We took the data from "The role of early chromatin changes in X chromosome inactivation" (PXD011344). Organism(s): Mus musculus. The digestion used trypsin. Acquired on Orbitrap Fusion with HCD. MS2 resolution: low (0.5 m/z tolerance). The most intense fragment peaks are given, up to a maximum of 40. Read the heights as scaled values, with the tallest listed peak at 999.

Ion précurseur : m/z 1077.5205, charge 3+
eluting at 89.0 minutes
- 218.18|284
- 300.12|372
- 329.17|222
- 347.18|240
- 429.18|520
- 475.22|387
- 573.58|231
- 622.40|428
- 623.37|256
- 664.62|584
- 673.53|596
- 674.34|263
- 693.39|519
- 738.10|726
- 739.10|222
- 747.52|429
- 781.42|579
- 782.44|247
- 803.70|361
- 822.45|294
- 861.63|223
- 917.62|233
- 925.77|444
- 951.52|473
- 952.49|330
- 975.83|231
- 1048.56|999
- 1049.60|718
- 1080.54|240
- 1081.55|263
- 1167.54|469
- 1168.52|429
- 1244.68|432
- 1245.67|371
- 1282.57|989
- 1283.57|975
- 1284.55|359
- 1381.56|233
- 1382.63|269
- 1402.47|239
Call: NGQEPVRPGLPVTFIDEVDSEEEAFQEAK
Confidence: 99%
Chemical formula: C141H216N36O51
Precursor error: -0.6 ppm
Matched intensity: 79%
Protein: Taperin (Tprn, A2AI08)
Taxon: Mus musculus
Order not shown by the fragments: N1-Q3, P5-R7, P8-L10, F14-I15, D16-E17, A28-K29
Peak annotations: y2 = 218.18, y3 = 347.18, y4 = 475.22, y5 = 622.40, y6 = 693.39, y7 = 822.45, y8 = 951.52, y9 = 1080.54, y10 = 1167.54, y11 = 1282.57, y12 = 1381.56, b3 = 300.12, b4 = 429.18, b7 = 781.42, b10 = 1048.56, b11 2+ = 573.58, b12 = 1244.68, b13 2+ = 673.53, b15 2+ = 803.70, b17 2+ = 925.77, y3-H2O = 329.17, b14-H2O 2+ = 738.10, b7 isotope = 782.44, y8 isotope = 952.49, b10 isotope = 1049.60, y10 isotope = 1168.52, b12 isotope = 1245.67, y11 isotope = 1283.57